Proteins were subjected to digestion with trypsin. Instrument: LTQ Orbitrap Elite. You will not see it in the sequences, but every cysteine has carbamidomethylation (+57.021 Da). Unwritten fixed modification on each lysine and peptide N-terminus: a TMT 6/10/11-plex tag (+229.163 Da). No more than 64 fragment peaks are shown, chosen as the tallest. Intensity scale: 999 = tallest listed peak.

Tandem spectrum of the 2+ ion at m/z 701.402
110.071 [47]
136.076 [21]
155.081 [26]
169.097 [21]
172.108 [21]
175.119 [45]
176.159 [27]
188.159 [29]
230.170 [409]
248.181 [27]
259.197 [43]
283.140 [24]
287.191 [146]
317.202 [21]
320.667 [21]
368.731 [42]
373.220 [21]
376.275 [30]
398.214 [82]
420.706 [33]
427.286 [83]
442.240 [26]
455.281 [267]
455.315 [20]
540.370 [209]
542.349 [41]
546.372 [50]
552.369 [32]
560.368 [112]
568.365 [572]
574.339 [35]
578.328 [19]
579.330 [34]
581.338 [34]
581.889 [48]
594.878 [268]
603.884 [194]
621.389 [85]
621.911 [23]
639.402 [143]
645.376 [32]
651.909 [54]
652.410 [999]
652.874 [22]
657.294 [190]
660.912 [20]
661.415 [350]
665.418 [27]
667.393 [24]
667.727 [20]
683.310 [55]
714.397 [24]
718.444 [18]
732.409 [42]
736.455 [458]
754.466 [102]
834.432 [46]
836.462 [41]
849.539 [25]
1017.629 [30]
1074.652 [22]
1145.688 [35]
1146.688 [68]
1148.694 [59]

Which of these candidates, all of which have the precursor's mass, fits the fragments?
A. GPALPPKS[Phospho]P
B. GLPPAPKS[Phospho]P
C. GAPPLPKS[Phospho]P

Answer: A
Series b and y, matched ions: 6 for A, 3 for B and 4 for C.

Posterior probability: 99%
Marked peaks: 834.432 y5, 287.191 b1 +G, 455.281 b3 +PA, 568.365 b4 +L, 665.418 b5 +P, 560.368 b7(2+) +PK, 542.349 y3-H3PO4, 639.402 y4-H3PO4, 736.455 y5-H3PO4, 368.731 y5-H3PO4(2+), 849.539 y6-H3PO4, 1017.629 y8-H3PO4, 594.878 b8-H3PO4(2+), 259.197 a1, 427.286 a3, 540.370 a4, 652.410 parent-H3PO4(2+), 169.097 int PA, 455.315 int PK, 552.369 int PPK, 230.170 intact tag